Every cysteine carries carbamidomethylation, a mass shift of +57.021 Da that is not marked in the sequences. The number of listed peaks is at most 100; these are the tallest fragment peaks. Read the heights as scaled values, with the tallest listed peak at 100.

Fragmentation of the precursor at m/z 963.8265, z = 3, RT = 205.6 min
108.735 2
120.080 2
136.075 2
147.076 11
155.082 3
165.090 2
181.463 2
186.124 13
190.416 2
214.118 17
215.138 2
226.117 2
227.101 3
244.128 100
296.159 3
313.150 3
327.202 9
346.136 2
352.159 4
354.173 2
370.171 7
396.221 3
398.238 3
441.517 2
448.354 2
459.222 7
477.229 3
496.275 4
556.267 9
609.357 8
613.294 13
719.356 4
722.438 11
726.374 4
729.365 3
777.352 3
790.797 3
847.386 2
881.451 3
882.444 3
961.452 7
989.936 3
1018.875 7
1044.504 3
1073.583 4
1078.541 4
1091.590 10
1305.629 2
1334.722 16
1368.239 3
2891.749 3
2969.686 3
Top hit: NVIATETSYVTGSTMPPTTVILGPSQPQ - 90%
Mods: none | Monoisotopic mass: 2888.4477 Da | Precursor mass error: +3.4 ppm | Protein match: Desmoglein-2 (DSG2, Q14126) | Position in protein: 932-959 | Organism: Homo sapiens | Order not shown by the fragments: N1-V2, T5-T7, S8-V10, T11-M15, P16-I21, S25-Q26
Assignments: imm. Y at 136.075, y1 at 147.076, int. GP at 155.082, a2 at 186.124, b2 at 214.118, y2-H2O at 226.117, y2-NH3 at 227.101, y2 at 244.128, int. PPT at 296.159, int. PSQ at 313.150, b3 at 327.202, y3-H2O at 354.173, int. GPSQ at 370.171, b4 at 398.238, y4 at 459.222, int. PPTTV at 496.275, y5 at 556.267, int. PPTTVI at 609.357, y6 at 613.294, y7 at 726.374, b7 at 729.365, b9-H2O at 961.452, b10 at 1078.541, b13-H2O at 1305.629, y13 at 1334.722

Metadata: The analysed material came from Homo sapiens. Recorded for this sample: material: colorectal tissue, microdissected cells (FFPE); clinical group: adenoma. Acquired with HCD fragmentation.